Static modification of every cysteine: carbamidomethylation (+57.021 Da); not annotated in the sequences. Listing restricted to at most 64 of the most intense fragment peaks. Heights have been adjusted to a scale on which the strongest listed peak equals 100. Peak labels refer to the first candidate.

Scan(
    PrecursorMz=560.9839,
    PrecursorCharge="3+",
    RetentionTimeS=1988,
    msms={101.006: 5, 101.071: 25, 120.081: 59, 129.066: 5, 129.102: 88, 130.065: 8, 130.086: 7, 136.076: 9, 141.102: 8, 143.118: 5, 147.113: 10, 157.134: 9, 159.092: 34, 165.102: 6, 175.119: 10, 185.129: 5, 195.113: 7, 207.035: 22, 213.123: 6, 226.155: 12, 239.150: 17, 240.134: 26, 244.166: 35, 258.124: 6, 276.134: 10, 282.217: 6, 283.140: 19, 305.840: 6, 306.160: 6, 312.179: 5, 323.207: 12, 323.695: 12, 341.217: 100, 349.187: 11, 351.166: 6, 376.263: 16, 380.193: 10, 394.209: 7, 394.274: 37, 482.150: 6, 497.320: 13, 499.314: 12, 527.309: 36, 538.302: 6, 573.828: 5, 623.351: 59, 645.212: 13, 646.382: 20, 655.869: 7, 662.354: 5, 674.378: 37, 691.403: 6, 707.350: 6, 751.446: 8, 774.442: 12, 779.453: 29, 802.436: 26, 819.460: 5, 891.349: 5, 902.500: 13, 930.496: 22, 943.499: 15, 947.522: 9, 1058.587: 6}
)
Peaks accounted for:
m/z 147.11: y1
m/z 244.17: y2
m/z 341.22: y3
m/z 623.35: y6
m/z 312.18: y6²⁺
m/z 751.45: y7
m/z 527.31: b4
m/z 674.38: b5
m/z 802.44: b6
m/z 930.50: b7
m/z 1058.59: b8
m/z 129.10: y1-H2O
m/z 130.09: y1-NH3
m/z 226.16: y2-H2O
m/z 323.21: y3-H2O
m/z 662.35: b11-NH3²⁺
m/z 499.31: a4
m/z 646.38: a5
m/z 774.44: a6
m/z 902.50: a7
m/z 157.13: int. LA-CO
m/z 185.13: int. LA
m/z 195.11: int. PP
m/z 258.12: int. AW
m/z 276.13: int. FQ
m/z 283.14: int. PGQ
m/z 380.19: int. PGQP
m/z 101.07: Imm-Q
m/z 120.08: Imm-F
m/z 159.09: Imm-W
Best match: RLAWFQQKPGQPPK - 99%
Mods: none | Molecular formula: C79H121N23O18 | Precursor mass error: +2.3 ppm | Share of listed intensity explained: 66% | Cleavages seen: 8 of 13 | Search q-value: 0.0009 | Measured neutral mass: 1679.930 Da | Cleavage: one end was not made by the enzyme | Order not shown by the fragments: R1-W4, P9-Q11

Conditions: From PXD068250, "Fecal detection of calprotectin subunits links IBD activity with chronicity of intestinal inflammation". The sample under study is from Homo sapiens. The peptides come from proteins digested with trypsin. Acquisition: HCD on Orbitrap Eclipse.